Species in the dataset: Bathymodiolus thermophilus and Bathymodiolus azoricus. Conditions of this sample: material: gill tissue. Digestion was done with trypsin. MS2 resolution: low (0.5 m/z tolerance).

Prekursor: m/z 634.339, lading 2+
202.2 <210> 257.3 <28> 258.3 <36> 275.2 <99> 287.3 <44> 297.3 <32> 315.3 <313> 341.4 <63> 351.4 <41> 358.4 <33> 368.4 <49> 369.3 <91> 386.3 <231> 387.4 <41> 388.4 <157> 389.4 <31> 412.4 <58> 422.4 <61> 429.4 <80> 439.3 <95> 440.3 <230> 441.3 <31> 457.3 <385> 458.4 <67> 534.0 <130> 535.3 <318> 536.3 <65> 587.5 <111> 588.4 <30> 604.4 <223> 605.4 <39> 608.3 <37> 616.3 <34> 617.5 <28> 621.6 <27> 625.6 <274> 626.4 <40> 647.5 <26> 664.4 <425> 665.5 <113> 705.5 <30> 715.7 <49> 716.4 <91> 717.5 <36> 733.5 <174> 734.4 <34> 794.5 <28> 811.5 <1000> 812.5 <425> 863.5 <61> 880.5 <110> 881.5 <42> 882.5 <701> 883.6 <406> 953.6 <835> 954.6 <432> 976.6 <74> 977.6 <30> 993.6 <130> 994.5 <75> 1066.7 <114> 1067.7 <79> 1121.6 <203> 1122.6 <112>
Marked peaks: 275.2 y(2)+ | 388.4 y(3)+ | 535.3 y(4)+ | 664.4 y(5)+ | 811.5 y(6)+ | 882.5 y(7)+ | 953.6 y(8)+ | 1066.7 y(9)+ | 534.0 y(9)++ | 202.2 b(2)+ | 315.3 b(3)+ | 386.3 b(4)+ | 457.3 b(5)+ | 604.4 b(6)+ | 733.5 b(7)+ | 880.5 b(8)+ | 993.6 b(9)+ | 1121.6 b(10)+ | 257.3 y(2)-H2O+ | 647.5 y(5)-NH3+ | 794.5 y(6)-NH3+ | 297.3 b(3)-H2O+ | 368.4 b(4)-H2O+ | 369.3 b(4)-NH3+ | 439.3 b(5)-H2O+ | 440.3 b(5)-NH3+ | 716.4 b(7)-NH3+ | 863.5 b(8)-NH3+ | 976.6 b(9)-NH3+ | 287.3 a(3)+ | 429.4 a(5)+ | 625.6 precursor-H2O++ | 387.4 b(4)+ iso1 | 389.4 y(3)+ iso1 | 441.3 b(5)-NH3+ iso1 | 458.4 b(5)+ iso1 | 536.3 y(4)+ iso1 | 605.4 b(6)+ iso1 | 665.5 y(5)+ iso1 | 717.5 b(7)-NH3+ iso1 | 734.4 b(7)+ iso1 | 812.5 y(6)+ iso1 | 881.5 b(8)+ iso1 | 883.6 y(7)+ iso1 | 954.6 y(8)+ iso1 | 977.6 b(9)-NH3+ iso1 | 994.5 b(9)+ iso1 | 1067.7 y(9)+ iso1 | 1122.6 b(10)+ iso1
Proposed sequence: SNIAAFEFIQK (prob. 0.99)
PTMs: none
Share of listed intensity explained: 93%
Precursor neutral mass: 1266.663 Da